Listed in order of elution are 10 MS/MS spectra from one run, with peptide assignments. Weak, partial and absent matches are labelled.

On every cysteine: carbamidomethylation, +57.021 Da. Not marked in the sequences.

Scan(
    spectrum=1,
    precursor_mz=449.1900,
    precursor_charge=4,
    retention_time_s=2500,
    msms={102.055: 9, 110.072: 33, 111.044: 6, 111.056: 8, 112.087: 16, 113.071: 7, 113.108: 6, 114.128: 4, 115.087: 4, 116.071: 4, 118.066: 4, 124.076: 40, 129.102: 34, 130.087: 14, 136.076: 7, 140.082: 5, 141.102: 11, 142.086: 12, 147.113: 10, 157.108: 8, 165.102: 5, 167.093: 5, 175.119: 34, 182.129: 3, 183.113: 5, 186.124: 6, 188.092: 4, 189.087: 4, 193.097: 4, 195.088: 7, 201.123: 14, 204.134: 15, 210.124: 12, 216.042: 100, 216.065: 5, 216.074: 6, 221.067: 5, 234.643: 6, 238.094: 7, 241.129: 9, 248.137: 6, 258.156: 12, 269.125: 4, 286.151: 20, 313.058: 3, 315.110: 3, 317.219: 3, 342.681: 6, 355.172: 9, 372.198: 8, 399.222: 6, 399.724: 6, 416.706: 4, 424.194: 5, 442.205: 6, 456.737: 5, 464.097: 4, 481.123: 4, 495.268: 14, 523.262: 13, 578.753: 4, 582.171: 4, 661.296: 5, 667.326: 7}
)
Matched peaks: imm(E) 102.055; imm(H) 110.072; imm(R-NH3) 112.087; imm(Y) 136.076; y1-H2O 157.108; y1 175.119; imm(Y(ph)) 216.042; y3 2+ 234.643; a2 258.156; b2-NH3 269.125; b2 286.151; y5 2+ 342.681; b3-H3PO4 355.172; y6 2+ 399.222; b4-H3PO4 442.205; y7 2+ 456.737; y5-NH3 667.326
Assignment: RES(ph)SVY(ph)DISEHRR (65%); else RESS(ph)VY(ph)DISEHRR (30%)
The peaks do not settle the modification site.
Source protein: Glutamate receptor ionotropic, NMDA 2B (Grin2b, Q01097); Taxon: Mus musculus

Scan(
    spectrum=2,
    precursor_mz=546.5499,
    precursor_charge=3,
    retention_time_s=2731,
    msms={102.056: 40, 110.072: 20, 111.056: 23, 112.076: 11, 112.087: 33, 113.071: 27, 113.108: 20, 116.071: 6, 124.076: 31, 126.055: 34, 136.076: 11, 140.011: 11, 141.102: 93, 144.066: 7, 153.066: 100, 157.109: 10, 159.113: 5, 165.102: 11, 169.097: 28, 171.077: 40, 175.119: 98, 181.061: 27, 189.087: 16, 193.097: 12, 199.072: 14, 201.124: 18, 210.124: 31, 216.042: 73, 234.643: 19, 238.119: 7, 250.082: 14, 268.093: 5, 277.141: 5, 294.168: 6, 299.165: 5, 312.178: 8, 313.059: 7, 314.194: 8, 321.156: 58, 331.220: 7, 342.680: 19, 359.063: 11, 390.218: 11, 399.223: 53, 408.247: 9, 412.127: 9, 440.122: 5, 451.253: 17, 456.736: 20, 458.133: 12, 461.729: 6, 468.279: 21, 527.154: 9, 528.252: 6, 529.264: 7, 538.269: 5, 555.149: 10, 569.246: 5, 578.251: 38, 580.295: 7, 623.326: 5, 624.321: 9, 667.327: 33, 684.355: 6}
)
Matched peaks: a1 102.056; imm(H) 110.072; imm(R-NH3) 112.087; imm(Y) 136.076; y1-H2O 157.109; y1 175.119; b2-H3PO4 199.072; imm(Y(ph)) 216.042; y3 2+ 234.643; y4 2+ 299.165; y2-NH3 314.194; y2 331.220; y5 2+ 342.680; y6-H2O 2+ 390.218; y6 2+ 399.223; y3-NH3 451.253; y7 2+ 456.736; int. VY(ph)D 458.133; y3 468.279; y8-H2O 2+ 569.246; y8 2+ 578.251; y4-NH3 580.295; y5-NH3 667.327; y5 684.355
Assignment: ES(ph)SVY(ph)DISEHRR (55%); else ESS(ph)VY(ph)DISEHRR (40%)
The peaks do not settle the modification site.
Source protein: Glutamate receptor ionotropic, NMDA 2B (Grin2b, Q01097); Taxon: Mus musculus

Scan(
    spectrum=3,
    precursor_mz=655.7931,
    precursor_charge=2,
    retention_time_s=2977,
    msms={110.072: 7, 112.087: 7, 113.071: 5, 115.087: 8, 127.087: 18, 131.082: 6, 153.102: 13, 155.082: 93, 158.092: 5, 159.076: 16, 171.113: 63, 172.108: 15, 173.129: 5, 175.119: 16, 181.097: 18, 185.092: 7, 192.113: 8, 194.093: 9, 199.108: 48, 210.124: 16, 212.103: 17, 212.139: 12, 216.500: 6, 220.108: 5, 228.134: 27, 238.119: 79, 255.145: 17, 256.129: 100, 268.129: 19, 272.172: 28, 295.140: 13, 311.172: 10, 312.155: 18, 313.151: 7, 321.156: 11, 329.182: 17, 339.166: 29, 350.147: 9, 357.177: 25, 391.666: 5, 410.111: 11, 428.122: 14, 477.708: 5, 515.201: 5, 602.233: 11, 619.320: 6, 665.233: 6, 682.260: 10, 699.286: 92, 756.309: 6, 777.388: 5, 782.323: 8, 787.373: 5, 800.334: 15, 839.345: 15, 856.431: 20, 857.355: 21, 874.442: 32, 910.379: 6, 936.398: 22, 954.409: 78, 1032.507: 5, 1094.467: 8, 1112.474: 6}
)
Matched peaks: imm(R-NH3) 112.087; int. PG-CO 127.087; int. GT-CO 131.082; int. PG 155.082; y1-NH3 158.092; int. GT 159.076; a2 171.113; y1 175.119; b2-H2O 181.097; int. PS 185.092; b2 199.108; a3 228.134; b3-H2O 238.119; y2-NH3 255.145; b3 256.129; y2 272.172; int. GTPG 313.151; a4 329.182; b4-H2O 339.166; b4 357.177; y6-H2O 2+ 391.666; int. PSY(ph)-H2O 410.111; int. PSY(ph) 428.122; y8 2+ 477.708; y3 515.201; y4 602.233; y5-NH3 682.260; y5 699.286; y6-H2O 782.323; y6 800.334; y7-H2O 839.345; y7 857.355; y8-H2O 936.398; y8 954.409; y10-H2O 1094.467; y10 1112.474
Assignment: TPGTPGTPSY(ph)PR (99%)
Source protein: Microtubule-associated protein 2 (Map2, P20357); Taxon: Mus musculus

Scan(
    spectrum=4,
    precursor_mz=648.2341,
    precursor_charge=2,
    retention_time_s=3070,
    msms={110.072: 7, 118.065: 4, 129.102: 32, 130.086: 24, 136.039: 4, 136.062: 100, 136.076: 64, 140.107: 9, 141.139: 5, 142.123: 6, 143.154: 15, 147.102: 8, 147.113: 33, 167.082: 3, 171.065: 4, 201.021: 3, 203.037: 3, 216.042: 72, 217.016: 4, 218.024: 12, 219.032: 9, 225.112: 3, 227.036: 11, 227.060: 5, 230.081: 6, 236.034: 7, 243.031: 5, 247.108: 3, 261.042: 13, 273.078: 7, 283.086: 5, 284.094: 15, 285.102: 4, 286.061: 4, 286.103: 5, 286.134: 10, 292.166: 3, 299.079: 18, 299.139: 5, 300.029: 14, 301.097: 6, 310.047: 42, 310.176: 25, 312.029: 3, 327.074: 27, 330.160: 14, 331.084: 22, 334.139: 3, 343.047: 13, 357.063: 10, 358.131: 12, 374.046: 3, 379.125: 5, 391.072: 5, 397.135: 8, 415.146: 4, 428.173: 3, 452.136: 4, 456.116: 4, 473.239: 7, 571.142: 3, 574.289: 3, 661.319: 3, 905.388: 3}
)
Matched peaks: y1-H2O 129.102; y1-NH3 130.086; imm(Y) 136.076; y1 147.113; a1 216.042; y2-H2O 292.166; y2 310.176; b2-CH4SO 327.074; b2 391.072; b3-CH4SO 456.116; y3 473.239; b4-CH4SO 571.142; y4 574.289; y5 661.319; y7 905.388
Assignment: Y(ph)M(ox)EDSTYYK (90%)
Source protein: Focal adhesion kinase 1 (Ptk2, P34152); Taxon: Mus musculus

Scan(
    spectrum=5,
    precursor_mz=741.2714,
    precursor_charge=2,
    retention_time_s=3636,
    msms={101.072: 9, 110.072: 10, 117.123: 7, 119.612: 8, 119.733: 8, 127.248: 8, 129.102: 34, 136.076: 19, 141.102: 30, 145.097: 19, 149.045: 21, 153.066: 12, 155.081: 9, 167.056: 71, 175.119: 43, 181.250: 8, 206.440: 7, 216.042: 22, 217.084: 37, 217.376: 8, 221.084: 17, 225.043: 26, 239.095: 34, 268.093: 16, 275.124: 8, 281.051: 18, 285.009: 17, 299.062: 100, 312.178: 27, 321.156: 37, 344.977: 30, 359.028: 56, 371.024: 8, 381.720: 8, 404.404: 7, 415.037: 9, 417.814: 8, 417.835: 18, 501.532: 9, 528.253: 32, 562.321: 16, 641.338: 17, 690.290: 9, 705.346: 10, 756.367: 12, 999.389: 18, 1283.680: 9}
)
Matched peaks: imm(H) 110.072; imm(Y) 136.076; y1 175.119; imm(Y(ph)) 216.042; b2 217.084; y2 312.178; y4 528.253; y5 641.338; y6 756.367; y7 999.389
Assignment: ESS(ph)VY(ph)DISEHR (55%); else ES(ph)SVY(ph)DISEHR (40%)
The peaks do not settle the modification site.
Source protein: Glutamate receptor ionotropic, NMDA 2B (Grin2b, Q01097); Taxon: Mus musculus

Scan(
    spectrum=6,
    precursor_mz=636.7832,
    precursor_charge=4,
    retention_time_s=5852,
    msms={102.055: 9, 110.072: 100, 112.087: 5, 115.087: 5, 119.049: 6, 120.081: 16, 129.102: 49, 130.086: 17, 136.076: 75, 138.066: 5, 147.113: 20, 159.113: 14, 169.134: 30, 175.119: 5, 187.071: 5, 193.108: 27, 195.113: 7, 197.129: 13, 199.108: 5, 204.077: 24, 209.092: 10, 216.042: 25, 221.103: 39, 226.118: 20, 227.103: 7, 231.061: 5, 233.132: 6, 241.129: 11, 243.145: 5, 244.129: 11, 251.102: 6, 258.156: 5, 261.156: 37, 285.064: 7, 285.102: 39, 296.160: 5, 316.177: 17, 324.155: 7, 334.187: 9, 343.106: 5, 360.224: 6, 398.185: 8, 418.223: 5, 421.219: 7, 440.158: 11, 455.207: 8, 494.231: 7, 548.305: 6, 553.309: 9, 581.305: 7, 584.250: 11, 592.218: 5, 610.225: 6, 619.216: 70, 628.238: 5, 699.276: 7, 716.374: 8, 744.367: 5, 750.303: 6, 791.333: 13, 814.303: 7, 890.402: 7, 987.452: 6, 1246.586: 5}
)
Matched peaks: imm(E) 102.055; imm(H) 110.072; imm(R-NH3) 112.087; y1-H2O 129.102; y1-NH3 130.086; imm(Y) 136.076; y1 147.113; int. PV-CO 169.134; int. GE 187.071; int. PP 195.113; int. PV 197.129; int. PE-CO 199.108; int. PE-H2O 209.092; imm(Y(ph)) 216.042; b2-CH4SO 221.103; int. PE 227.103; int. DD 231.061; y2-H2O 243.145; y2-NH3 244.129; int. TR 258.156; y2 261.156; b2 285.102; int. PPE 324.155; b3-CH4SO 334.187; int. VY(ph) 343.106; y3 360.224; b3 398.185; int. YTR 421.219; int. PVY(ph) 440.158; b4 455.207; y8 2+ 494.231; y5 548.305; b5 584.250; int. PVY(ph)ST 628.238; b6 699.276; b7-CH4SO 750.303; y6 791.333; b7 814.303; y7 890.402; y8 987.452
Assignment: HM(ox)LGEDDYTRPPEPVY(ph)STVNK (99%)
Source protein: Disks large homolog 2 (Dlg2, Q91XM9); Taxon: Mus musculus

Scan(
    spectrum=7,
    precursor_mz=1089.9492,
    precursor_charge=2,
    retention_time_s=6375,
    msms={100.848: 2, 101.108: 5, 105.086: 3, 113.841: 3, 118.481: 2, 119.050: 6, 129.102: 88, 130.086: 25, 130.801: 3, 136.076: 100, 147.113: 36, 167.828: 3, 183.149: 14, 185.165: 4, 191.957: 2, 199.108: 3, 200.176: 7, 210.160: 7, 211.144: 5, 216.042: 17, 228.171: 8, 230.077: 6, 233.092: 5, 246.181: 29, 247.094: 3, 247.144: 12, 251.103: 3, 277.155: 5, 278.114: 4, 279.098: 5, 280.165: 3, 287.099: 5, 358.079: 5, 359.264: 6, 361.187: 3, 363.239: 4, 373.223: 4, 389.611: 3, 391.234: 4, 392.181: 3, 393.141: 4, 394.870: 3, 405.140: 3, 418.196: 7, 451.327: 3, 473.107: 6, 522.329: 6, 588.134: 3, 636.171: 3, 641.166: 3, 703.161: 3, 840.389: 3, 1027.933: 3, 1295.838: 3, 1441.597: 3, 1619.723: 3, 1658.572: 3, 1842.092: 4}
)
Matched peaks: a1 101.108; y1-H2O 129.102; y1-NH3 130.086; imm(Y) 136.076; y1 147.113; a2 200.176; b2-H2O 210.160; b2-NH3 211.144; imm(Y(ph)) 216.042; b2 228.171; int. ND 230.077; y2 246.181; int. YD-CO 251.103; int. YI 277.155; int. YN 278.114; int. YD 279.098; int. NDG 287.099; int. NY(ph) 358.079; y3 359.264; a3 363.239; b3-H2O 373.223; b3 391.234; int. DYI 392.181; int. YND 393.141; int. DNY(ph) 473.107; y4 522.329; int. DDNY(ph) 588.134; int. NY(ph)DY 636.171; b7 840.389
Assignment: KVYNDGYDDDNY(ph)DYIVK (80%); else KVYNDGY(ph)DDDNYDYIVK (5%)
The peaks do not settle the modification site.
Source protein: Dual specificity tyrosine-phosphorylation-regulated kinase 1A (Dyrk1a, Q61214); Taxon: Mus musculus

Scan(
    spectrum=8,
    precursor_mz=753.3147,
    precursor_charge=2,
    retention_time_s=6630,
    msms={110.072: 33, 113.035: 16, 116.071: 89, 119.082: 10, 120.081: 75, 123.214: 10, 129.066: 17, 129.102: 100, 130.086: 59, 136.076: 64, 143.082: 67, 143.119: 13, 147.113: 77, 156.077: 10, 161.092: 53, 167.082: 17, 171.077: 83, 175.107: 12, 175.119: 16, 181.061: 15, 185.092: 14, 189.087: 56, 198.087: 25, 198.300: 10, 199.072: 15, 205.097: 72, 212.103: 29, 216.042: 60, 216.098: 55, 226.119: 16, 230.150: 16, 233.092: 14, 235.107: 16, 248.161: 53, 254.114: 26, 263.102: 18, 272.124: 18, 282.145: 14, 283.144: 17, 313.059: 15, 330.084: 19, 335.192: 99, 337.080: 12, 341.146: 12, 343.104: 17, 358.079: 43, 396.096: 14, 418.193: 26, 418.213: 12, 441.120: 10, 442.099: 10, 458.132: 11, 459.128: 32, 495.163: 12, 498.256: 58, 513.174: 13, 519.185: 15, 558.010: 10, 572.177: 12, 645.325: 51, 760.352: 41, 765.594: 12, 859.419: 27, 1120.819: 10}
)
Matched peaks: imm(F) 120.081; y1-H2O 129.102; y1-NH3 130.086; imm(Y) 136.076; y1 147.113; a2 161.092; b2-H2O 171.077; b2 189.087; int. TN-H2O 198.087; imm(Y(ph)) 216.042; int. TN 216.098; y2-H2O 230.150; int. DF-CO 235.107; y2 248.161; int. DF 263.102; b3-H2O 272.124; int. NY(ph)-CO 330.084; y3 335.192; int. Y(ph)V 343.104; int. NY(ph) 358.079; int. TNY(ph)-H2O 441.120; int. Y(ph)VD 458.132; int. TNY(ph) 459.128; y4 498.256; int. NY(ph)VD 572.177; y5 645.325; y6 760.352; y7 859.419
Assignment: STTNY(ph)VDFYSTK (45%); else STT(ph)NYVDFYSTK (40%); else ST(ph)TNYVDFYSTK (5%)
The peaks do not settle the modification site.
Source protein: Plakophilin-4 (Pkp4, Q68FH0); Taxon: Mus musculus

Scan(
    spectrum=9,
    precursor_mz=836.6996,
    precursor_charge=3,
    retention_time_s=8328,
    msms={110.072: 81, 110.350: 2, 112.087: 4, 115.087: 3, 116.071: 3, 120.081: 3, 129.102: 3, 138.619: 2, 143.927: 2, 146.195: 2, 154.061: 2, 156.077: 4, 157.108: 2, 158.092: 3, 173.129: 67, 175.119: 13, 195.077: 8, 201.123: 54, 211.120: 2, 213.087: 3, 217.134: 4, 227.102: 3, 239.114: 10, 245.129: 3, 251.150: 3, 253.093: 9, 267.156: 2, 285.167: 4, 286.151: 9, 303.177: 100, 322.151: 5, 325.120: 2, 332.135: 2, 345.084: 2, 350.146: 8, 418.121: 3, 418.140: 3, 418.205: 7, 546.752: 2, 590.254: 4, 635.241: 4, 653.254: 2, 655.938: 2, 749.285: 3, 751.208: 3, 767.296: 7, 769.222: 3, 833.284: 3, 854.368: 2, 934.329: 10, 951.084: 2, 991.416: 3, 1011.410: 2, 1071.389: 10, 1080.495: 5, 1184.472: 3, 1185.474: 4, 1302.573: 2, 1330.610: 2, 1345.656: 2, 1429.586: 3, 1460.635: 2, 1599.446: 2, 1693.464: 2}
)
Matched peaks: imm(H) 110.072; imm(R-NH3) 112.087; imm(F) 120.081; y1-H2O 157.108; y1-NH3 158.092; a2 173.129; y1 175.119; b2 201.123; int. HT-CO 211.120; int. PD 213.087; int. PF-CO 217.134; int. HT 239.114; int. PF 245.129; int. LH 251.150; int. DH 253.093; y2-H2O 285.167; y2-NH3 286.151; y2 303.177; int. TY(ph) 345.084; int. PDH 350.146; y3 418.205; y5 590.254; int. PDHTSD 653.254; y6 833.284; y7 934.329; y8 1071.389; b10 1080.495; y9 1184.472; y9 M+1 1185.474
Assignment: SLLPDHTSDNPFLHTY(ph)GDDQR (95%)
Source protein: Glutamate receptor ionotropic, NMDA 2A (Grin2a, P35436); Taxon: Mus musculus

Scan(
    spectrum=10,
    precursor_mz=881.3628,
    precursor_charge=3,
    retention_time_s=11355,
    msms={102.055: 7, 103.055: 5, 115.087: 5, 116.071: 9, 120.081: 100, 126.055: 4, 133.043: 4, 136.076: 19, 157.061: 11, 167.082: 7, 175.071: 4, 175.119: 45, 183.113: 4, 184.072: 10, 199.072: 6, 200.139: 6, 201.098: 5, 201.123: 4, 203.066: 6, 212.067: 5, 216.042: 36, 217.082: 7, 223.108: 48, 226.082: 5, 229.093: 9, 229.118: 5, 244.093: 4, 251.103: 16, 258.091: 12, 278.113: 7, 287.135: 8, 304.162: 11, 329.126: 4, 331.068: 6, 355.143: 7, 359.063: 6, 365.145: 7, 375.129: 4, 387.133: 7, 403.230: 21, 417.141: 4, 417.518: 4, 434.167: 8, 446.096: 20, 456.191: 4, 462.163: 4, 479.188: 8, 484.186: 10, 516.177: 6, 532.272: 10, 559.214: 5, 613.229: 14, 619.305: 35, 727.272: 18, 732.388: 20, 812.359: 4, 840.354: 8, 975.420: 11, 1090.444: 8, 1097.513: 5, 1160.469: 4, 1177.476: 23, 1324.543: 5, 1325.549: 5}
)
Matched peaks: imm(E) 102.055; imm(F) 120.081; imm(C(cam)) 133.043; imm(Y) 136.076; int. SD-CO 175.071; y1 175.119; int. IS-H2O 183.113; int. SE-H2O 199.072; int. NN-CO 201.098; int. IS 201.123; int. SD 203.066; imm(Y(ph)) 216.042; int. SE 217.082; a2 223.108; int. EN-H2O 226.082; int. NN 229.093; int. EV 229.118; int. EN 244.093; b2 251.103; int. PC 258.091; int. YN 278.113; y2-NH3 287.135; y2 304.162; int. DY(ph)-CO 331.068; int. PPC 355.143; int. DY(ph) 359.063; b3 365.145; int. PCE 387.133; y3 403.230; int. SDY(ph) 446.096; b4-NH3 462.163; b4 479.188; int. PPCE 484.186; int. PCEE 516.177; y4 532.272; b5-NH3 559.214; int. PPCEE 613.229; y5 619.305; int. PPCEEN 727.272; y6 732.388; y7 975.420; y8 1090.444; y9 1177.476; y10 1324.543; y10 M+1 1325.549
Assignment: SYNNPPCEENLFSDY(ph)ISEVER (99%)
Source protein: Glutamate receptor ionotropic, NMDA 2B (Grin2b, Q01097); Taxon: Mus musculus

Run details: Taxon: Mus musculus. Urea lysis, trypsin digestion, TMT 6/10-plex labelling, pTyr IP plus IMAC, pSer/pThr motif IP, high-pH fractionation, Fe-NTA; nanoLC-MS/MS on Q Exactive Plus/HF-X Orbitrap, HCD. Sample details: method: TMT labelled, phosphopeptide enrichment, LC-MS/MS; extract: phosphotyrosine enrichment. The proteins underwent trypsin digestion. Dissociation method: HCD.